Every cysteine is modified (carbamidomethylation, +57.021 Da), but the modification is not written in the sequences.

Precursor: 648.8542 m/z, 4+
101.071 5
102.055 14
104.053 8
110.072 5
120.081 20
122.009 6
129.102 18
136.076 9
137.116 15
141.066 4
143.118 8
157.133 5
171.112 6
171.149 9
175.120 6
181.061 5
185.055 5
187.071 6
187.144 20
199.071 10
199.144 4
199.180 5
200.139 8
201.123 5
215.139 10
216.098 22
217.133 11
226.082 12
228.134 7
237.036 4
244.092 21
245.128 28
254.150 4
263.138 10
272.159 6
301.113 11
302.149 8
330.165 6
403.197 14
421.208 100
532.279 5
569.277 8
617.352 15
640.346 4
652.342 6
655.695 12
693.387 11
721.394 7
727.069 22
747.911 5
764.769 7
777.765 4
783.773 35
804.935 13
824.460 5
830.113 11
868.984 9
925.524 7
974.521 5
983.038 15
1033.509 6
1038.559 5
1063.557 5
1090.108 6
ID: NEGLTIDLKNFRKPGEKTFTQR
Probability correct: 0.99
Other possibilities: n/a
Modified residues: none | Calculated mass: 2591.3820 Da | Share of listed intensity explained: 43% | Protein's organism: Homo sapiens | Neutral mass: 2591.388 Da
Peaks accounted for: 101.071 = immonium Q | 102.055 = immonium E | 120.081 = immonium F | 175.120 = y(1) | 216.098 = a(2) | 226.082 = b(2)-H2O | 244.092 = b(2) | 254.150 = internal-GLT-H2O | 272.159 = internal-GLT | 301.113 = b(3) | 330.165 = internal-TID | 532.279 = y(9)^2 | 617.352 = y(15)^3 | 652.342 = y(5) | 655.695 = y(16)^3 | 693.387 = y(17)^3 | 727.069 = y(18)^3 | 747.911 = y(12)^2 | 764.769 = y(19)^3 | 783.773 = y(20)^3 | 804.935 = y(13)^2 | 868.984 = y(14)^2 | 925.524 = y(15)^2 | 974.521 = y(16)-NH3^2 | 983.038 = y(16)^2 | 1063.557 = y(9) | 1090.108 = y(18)^2

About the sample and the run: The sample is from Homo sapiens. Sample details: strain: MCF-7; material: cell lysate; method: SILAC, Q Exactive; silac pair: MCF-7 vs MCF-7 control. Fragmentation was done with HCD.